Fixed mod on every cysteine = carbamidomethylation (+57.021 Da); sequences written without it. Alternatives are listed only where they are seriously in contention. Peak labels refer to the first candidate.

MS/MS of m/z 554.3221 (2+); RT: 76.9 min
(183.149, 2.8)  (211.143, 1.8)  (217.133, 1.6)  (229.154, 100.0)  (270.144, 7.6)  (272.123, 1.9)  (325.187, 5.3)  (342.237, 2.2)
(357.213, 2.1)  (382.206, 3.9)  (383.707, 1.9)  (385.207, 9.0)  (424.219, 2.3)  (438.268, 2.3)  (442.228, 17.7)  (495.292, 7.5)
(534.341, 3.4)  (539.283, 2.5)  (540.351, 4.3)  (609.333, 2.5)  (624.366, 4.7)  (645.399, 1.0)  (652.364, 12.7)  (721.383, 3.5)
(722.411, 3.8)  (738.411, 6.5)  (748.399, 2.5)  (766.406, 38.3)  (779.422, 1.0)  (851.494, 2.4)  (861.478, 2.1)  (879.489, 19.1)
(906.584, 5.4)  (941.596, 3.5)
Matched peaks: no assignments
Leading candidate: [+42.0106]-WRALPGLPR (uncertain, 60%)
Precursor neutral mass: 1106.630 Da

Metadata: Source species: Homo sapiens. Experimental condition: strain: BT-474; material: cultured breast cancer cells; extract: full proteome, hydrophilic strong anion exchange fractionation; fraction: 9. Digestion of the proteins employed trypsin. Acquired with HCD fragmentation.